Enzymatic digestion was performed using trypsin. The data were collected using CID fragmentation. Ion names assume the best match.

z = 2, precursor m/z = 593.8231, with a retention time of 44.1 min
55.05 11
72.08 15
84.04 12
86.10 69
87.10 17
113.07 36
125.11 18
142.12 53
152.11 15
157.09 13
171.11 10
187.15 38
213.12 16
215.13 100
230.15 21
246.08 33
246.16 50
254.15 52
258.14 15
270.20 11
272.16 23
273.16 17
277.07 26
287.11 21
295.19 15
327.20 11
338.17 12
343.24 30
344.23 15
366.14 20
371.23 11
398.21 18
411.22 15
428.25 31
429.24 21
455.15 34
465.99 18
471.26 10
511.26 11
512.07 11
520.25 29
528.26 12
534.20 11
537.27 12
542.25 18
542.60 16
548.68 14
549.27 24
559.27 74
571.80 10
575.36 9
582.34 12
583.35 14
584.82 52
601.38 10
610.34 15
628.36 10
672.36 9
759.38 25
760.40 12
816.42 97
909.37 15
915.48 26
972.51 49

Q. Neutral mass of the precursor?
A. By the relation M = (m/z − 1.00728) × 2, M is 1185.632 Da.

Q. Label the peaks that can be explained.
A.
mz,ion
246.16,y2
559.27,y5
672.36,y6
759.38,y7
816.42,y8
915.48,y9
972.51,y10
215.13,b2
272.16,b3
371.23,b4
428.25,b5
628.36,b7
542.25,y5-NH3
254.15,b3-H2O
610.34,b7-H2O
187.15,a2
584.82,prec-H2O(2+)
258.14,int. TGV
72.08,immonium V
86.10,immonium L/I

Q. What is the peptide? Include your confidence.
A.
1) LTGVGSIPTDAR, 99%

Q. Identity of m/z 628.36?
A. m/z 628.36 represents b7, namely the first 7 residues (LTGVGSI), charge 1+.

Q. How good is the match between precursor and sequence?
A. -3.1 ppm, based on a calculated m/z of 593.8250.

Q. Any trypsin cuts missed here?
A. Missed sites: 0.